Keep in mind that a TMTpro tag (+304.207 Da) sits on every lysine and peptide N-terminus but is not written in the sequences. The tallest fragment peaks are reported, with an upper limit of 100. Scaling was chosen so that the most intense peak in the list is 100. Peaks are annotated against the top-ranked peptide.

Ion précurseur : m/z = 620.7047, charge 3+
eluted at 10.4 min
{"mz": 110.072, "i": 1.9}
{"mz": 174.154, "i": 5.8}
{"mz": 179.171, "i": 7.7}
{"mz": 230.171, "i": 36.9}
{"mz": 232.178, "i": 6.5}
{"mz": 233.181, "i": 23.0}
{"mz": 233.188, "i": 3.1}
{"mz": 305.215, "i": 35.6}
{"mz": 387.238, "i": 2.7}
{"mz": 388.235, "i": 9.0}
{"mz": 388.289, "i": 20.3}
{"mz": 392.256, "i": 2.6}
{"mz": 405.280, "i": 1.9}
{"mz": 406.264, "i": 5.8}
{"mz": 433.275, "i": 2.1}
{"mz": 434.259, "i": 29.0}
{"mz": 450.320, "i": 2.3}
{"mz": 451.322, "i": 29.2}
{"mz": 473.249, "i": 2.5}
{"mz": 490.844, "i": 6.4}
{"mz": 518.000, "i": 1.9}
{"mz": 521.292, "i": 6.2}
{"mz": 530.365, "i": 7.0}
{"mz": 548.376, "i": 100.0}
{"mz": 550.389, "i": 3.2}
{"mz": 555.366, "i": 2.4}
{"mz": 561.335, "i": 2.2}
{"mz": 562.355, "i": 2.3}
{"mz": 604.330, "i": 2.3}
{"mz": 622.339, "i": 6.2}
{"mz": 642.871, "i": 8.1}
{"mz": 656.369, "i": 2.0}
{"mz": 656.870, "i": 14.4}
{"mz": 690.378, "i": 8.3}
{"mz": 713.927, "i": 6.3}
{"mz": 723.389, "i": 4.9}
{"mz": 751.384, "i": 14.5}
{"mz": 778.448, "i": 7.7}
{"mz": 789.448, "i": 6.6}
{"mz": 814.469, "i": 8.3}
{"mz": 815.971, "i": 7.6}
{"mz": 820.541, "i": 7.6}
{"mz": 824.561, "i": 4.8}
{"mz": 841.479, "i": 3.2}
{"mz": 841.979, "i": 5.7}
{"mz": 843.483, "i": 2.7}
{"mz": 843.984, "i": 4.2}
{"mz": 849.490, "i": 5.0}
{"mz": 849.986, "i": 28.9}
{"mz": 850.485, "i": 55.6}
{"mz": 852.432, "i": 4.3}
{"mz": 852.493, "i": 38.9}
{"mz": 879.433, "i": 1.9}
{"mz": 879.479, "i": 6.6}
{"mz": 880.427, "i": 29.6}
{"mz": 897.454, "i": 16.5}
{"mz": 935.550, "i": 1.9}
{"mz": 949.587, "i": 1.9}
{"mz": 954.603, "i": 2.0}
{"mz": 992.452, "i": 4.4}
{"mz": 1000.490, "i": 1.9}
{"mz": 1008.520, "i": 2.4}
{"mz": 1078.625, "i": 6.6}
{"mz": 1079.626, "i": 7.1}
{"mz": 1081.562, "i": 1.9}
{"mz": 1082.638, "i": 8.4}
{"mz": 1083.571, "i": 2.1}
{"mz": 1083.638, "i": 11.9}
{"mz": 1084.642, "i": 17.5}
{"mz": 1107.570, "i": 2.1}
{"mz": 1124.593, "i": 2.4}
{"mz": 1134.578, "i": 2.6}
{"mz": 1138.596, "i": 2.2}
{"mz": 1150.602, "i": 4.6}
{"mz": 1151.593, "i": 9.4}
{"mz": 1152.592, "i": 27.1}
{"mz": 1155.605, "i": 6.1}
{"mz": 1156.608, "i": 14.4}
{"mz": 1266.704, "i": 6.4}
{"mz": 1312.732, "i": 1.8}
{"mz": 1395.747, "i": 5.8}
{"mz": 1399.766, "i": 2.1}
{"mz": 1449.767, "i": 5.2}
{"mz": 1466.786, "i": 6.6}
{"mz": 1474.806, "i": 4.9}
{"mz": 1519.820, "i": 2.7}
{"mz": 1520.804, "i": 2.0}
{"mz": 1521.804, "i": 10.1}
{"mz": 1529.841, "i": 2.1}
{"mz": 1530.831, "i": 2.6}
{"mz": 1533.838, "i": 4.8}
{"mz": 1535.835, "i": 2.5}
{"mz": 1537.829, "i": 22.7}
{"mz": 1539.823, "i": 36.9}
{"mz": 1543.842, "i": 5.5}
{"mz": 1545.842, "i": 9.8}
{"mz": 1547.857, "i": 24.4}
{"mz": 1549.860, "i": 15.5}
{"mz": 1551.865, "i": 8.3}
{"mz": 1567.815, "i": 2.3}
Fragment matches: 548.376: y2, 305.215: tag ion, 880.427: b5, 451.322: y1, 434.259: b1, 751.384: b4, 656.870: b6 2+, 530.365: y2-H2O, 490.844: y3 2+, 713.927: y7 2+, 521.292: b2, 622.339: b3, 406.264: a1, 723.389: a4, 852.432: a5, 555.366: y4 2+, 604.330: b3-H2O, 1312.732: b6
First choice: ESTEEKPK
Match confidence: 99%
Close rivals: nothing close
Elemental formula: C63[13C]21H141N13[15N]6O26; Calculated monoisotopic mass: 1859.0822 Da; Precursor error: +5.4 ppm; Intensity explained: 31%; Source protein: Brain acid soluble protein 1 (Basp1, Q91XV3); Order not shown by the fragments: none

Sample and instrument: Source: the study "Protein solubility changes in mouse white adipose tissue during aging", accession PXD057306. The sample was obtained from Mus musculus. Sample details: run type: fraction series; material: white adipose tissue; fraction: basic pH reverse phase fraction 19. The enzyme used for digestion was trypsin. Acquired on Q Exactive HF with HCD.